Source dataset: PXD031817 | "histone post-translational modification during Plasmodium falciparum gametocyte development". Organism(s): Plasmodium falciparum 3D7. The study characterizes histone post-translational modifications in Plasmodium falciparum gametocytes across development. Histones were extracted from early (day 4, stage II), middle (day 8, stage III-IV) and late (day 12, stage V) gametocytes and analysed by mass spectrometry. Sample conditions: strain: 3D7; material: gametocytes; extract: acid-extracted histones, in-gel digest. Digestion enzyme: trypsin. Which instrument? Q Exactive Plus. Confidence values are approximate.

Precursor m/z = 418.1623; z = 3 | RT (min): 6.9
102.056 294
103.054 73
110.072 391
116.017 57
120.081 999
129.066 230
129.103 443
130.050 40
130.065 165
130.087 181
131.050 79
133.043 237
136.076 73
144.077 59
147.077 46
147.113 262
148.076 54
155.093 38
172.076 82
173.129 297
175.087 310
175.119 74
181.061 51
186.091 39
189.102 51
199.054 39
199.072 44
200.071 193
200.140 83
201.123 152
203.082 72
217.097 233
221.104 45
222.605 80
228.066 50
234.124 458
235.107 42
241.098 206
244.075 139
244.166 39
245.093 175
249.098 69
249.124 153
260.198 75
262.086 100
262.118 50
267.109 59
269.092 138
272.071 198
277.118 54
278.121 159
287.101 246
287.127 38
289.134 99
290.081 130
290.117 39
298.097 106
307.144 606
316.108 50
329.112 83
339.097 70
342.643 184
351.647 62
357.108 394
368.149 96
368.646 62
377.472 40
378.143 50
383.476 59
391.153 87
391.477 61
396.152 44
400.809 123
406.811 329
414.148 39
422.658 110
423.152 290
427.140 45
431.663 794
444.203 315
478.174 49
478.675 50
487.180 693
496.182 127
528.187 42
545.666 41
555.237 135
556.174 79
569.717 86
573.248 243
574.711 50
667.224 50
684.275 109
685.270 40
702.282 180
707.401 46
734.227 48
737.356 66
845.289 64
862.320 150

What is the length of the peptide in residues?
9 amino acid residues.

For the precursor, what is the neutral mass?
M = (m/z − 1.00728) × 3 = 1251.465 Da.

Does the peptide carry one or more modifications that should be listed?
Yes. What should be reported: carbamidomethylation on C4 and carbamidomethylation on C8.

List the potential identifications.
1) NFEC[+57.0215]EEHC[+57.0215]K (99%)

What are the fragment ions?
102.056 immonium E
110.072 immonium H
120.081 immonium F
129.103 y1-H2O+
130.087 y1-NH3+
133.043 immonium C(cam)
147.113 y1+
222.605 y3++
234.124 a2+
245.093 b2-NH3+
249.098 int EH-H2O
249.124 int FE-CO
262.086 int EC[+57.0215]-CO
262.118 b2+
267.109 int EH
272.071 int EC[+57.0215]-H2O
277.118 int FE
278.121 y4-H2O++
287.127 y4++
289.134 y2-H2O+
290.081 int EC[+57.0215]
290.117 y2-NH3+
298.097 int HC[+57.0215]
307.144 y2+
342.643 y5-H2O++
351.647 y5++
378.143 int EEH-H2O
396.152 int EEH
422.658 y6-H2O++
423.152 y6-NH3++
427.140 int EHC[+57.0215]
431.663 y6++
444.203 y3+
487.180 y7-H2O++
496.182 y7++
555.237 y4-H2O+
569.717 y8++
573.248 y4+
684.275 y5-H2O+
685.270 y5-NH3+
702.282 y5+
845.289 y6-NH3+
862.320 y6+

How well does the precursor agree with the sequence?
Calc. m/z 418.1622, error +0.2 ppm.

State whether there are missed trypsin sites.
No missed sites.

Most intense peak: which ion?
Peak at m/z 120.081, assigned immonium F: the immonium ion of phenylalanine.